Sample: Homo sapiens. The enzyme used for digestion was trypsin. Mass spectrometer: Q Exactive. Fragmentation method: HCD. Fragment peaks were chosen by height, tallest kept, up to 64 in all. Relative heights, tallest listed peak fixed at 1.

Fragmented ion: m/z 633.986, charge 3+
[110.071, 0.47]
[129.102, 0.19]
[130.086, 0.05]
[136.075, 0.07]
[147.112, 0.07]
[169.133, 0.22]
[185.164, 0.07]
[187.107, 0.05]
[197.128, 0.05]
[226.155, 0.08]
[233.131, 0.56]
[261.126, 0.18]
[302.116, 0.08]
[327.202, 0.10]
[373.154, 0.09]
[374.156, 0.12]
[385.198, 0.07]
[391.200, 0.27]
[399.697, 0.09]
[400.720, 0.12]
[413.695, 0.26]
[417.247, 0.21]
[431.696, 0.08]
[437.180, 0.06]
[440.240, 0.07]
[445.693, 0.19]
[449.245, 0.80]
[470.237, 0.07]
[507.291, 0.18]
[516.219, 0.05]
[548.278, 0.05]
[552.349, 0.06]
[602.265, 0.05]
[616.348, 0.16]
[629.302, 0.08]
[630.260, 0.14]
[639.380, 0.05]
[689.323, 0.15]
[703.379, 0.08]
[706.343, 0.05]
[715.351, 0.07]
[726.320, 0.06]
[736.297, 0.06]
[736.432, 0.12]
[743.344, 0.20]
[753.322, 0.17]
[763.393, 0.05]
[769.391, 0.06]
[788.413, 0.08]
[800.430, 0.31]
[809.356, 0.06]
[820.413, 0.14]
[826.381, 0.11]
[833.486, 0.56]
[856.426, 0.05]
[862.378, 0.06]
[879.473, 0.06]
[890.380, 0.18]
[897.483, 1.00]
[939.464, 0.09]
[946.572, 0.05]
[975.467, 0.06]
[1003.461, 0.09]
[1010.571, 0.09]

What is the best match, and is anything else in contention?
{"M[Oxidation]LNTNYHLPPSPKPM[Oxidation]K": "99%"}

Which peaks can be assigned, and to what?
  110.071 immonium H
  129.102 y1-H2O+
  130.086 y1-NH3+
  136.075 immonium Y
  147.112 y1+
  197.128 b2-CH4SO+
  226.155 internal PK
  233.131 a2+
  261.126 b2+
  327.202 y3-CH4SO+
  391.200 y3+
  400.720 y7++
  417.247 y8-CH4SO++
  437.180 b7-NH3++
  440.240 y8-H2O++
  445.693 b7++
  449.245 y8++
  507.291 internal PPSPK
  516.219 internal TNYH
  552.349 y5-CH4SO+
  616.348 y5+
  639.380 y6-CH4SO+
  689.323 b6-CH4SO+
  703.379 y6+
  736.297 b6-NH3+
  736.432 y7-CH4SO+
  753.322 b6+
  763.393 y13++
  788.413 y14-CH4SO++
  800.430 y7+
  820.413 y14++
  826.381 b7-CH4SO+
  833.486 y8-CH4SO+
  879.473 y8-H2O+
  890.380 b7+
  897.483 y8+
  939.464 b8-CH4SO+
  946.572 y9-CH4SO+
  975.467 a8+
  1003.461 b8+
  1010.571 y9+

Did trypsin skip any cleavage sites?
Zero missed sites.

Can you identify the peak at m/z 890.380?
You are looking at b7+ at m/z 890.380, which corresponds to the first 7 residues (MLNTNYH), charge 1+.